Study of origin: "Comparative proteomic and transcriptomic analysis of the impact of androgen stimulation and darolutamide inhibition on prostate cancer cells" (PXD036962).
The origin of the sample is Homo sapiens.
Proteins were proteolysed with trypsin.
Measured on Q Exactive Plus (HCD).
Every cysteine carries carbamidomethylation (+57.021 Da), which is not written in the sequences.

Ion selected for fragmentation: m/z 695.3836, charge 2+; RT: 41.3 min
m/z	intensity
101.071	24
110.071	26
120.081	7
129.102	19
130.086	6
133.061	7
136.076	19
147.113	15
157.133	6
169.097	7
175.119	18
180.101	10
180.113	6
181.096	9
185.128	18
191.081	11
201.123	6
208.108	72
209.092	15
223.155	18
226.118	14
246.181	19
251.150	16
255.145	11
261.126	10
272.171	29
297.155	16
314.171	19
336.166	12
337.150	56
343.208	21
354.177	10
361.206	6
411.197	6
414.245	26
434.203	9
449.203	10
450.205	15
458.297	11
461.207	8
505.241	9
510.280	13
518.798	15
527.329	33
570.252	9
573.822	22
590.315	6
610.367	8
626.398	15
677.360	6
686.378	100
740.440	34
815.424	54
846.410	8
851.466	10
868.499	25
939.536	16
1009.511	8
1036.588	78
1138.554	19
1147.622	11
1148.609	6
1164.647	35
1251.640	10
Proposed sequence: QPQPAQNVLAAPR, 99%
Elemental formula: C60H100N20O18
Theoretical neutral mass: 1388.7524 Da
Intensity explained: 65%
Backbone bonds with an ion: 11 of 12
Protein: DNA-directed RNA polymerase II subunit GRINL1A, isoforms 4/5 (POLR2M, Q6EEV4)
Position in protein: 33-45
Species: Homo sapiens
Observed mass: 1388.753 Da
Peak assignments:
101.071	24	a1
110.071	26	none
120.081	7	none
129.102	19	none
130.086	6	none
133.061	7	none
136.076	19	none
147.113	15	none
157.133	6	internal-LA-CO
169.097	7	internal-PA
175.119	18	y1
180.101	10	none
180.113	6	none
181.096	9	none
185.128	18	internal-LA
191.081	11	none
201.123	6	none
208.108	72	b2-H2O
209.092	15	b2-NH3
223.155	18	none
226.118	14	b2
246.181	19	none
251.150	16	none
255.145	11	y2-NH3
261.126	10	none
272.171	29	y2
297.155	16	internal-QPA
314.171	19	none
336.166	12	b3-H2O
337.150	56	b3-NH3
343.208	21	y3
354.177	10	b3
361.206	6	none
411.197	6	internal-PAQN
414.245	26	y4
434.203	9	b4-NH3
449.203	10	none
450.205	15	none
458.297	11	none
461.207	8	none
505.241	9	b5-NH3
510.280	13	y10-NH3++
518.798	15	y10++
527.329	33	y5
570.252	9	none
573.822	22	none
590.315	6	none
610.367	8	none
626.398	15	y6
677.360	6	none
686.378	100	prec-H2O++
740.440	34	y7
815.424	54	none
846.410	8	b8-NH3
851.466	10	y8-NH3
868.499	25	y8
939.536	16	y9
1009.511	8	none
1036.588	78	y10
1138.554	19	none
1147.622	11	y11-NH3
1148.609	6	none
1164.647	35	y11
1251.640	10	none